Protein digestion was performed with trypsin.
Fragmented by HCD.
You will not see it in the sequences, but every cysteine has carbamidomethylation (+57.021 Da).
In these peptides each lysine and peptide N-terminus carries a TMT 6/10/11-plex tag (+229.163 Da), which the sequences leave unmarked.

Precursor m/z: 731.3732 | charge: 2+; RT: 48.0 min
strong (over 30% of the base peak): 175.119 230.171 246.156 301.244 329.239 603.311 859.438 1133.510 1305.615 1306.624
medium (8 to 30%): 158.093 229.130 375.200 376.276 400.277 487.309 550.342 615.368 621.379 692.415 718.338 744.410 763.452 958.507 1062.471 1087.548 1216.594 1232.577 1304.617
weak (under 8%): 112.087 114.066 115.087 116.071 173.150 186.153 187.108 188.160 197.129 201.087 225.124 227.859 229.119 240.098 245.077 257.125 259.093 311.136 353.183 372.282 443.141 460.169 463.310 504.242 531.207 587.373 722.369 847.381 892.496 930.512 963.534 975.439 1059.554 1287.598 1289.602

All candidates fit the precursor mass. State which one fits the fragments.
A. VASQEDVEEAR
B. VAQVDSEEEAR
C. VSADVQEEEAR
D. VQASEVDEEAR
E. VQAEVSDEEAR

The answer is VASQEDVEEAR, option A. b and y ions matched to peaks: 19 for A, 11 for B, 11 for C, 13 for D and 9 for E.

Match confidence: almost certain, 99%
Peak annotations:
mz,ion
112.087,immonium R-NH3
158.093,y1-NH3
175.119,y1
201.087,internal EA
229.119,internal VE
229.130,y2-NH3
230.171,tag ion
245.077,internal ED
246.156,y2
259.093,internal EE
301.244,a1
329.239,b1
372.282,a2
375.200,y3
400.277,b2
460.169,internal SQED
487.309,b3
504.242,y4
587.373,a4
603.311,y5
615.368,b4
718.338,y6
722.369,precursor-H2O++
744.410,b5
847.381,y7
859.438,b6
930.512,a7
958.507,b7
975.439,y8
1059.554,a8
1062.471,y9
1087.548,b8
1133.510,y10
1216.594,b9